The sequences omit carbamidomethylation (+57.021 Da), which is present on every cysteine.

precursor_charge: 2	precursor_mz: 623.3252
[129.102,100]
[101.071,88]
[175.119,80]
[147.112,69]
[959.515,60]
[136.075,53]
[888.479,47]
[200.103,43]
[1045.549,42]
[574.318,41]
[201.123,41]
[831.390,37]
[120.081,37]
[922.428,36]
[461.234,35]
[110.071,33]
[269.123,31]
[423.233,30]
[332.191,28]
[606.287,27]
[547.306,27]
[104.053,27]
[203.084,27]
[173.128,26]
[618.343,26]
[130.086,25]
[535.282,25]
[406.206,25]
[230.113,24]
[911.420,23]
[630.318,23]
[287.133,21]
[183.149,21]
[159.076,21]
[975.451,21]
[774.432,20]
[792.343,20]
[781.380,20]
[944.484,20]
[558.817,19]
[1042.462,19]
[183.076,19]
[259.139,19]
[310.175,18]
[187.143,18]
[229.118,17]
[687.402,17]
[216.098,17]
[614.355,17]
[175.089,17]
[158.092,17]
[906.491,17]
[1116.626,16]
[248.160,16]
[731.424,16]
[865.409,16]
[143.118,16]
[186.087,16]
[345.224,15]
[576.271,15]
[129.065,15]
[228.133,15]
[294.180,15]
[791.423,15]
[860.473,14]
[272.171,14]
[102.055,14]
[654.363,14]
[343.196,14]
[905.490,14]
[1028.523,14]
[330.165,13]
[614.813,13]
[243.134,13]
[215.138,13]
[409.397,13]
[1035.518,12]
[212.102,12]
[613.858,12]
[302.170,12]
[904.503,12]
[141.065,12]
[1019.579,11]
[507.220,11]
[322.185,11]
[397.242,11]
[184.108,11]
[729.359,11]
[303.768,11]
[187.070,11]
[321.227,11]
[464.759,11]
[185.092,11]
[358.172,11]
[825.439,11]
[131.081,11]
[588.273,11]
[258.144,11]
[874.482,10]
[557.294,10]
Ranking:
  ASQANSLLENAK - 99%
PTMs: none; Formula: C51H88N16O20; Precursor mass error: -0.2 ppm; Protein match: GTPase-activating protein and VPS9 domain-containing protein 1-like (LOC116290189, A0A6P8HDB2); Residues: 70-81; Observed mass: 1244.636 Da; Order not fixed by the main ion series: A1-S2, N10-A11
Peaks accounted for: 147.112 [y1], 332.191 [y3], 461.234 [y4], 574.318 [y5], 687.402 [y6], 774.432 [y7], 888.479 [y8], 959.515 [y9], 159.076 [b2], 287.133 [b3], 358.172 [b4], 129.102 [y1-H2O], 130.086 [y1-NH3], 201.123 [y2-NH3], 557.294 [y5-NH3], 535.282 [y10-H2O(2+)], 141.065 [b2-H2O], 269.123 [b3-H2O], 131.081 [a2], 259.139 [a3], 614.813 [p-NH3(2+)], 101.071 [imm. Q], 102.055 [imm. E]

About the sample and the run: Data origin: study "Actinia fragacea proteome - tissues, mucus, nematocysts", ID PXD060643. Sample source (organism): Actinia fragacea. Enzyme: trypsin. Mass spectrometer used: Q Exactive HF.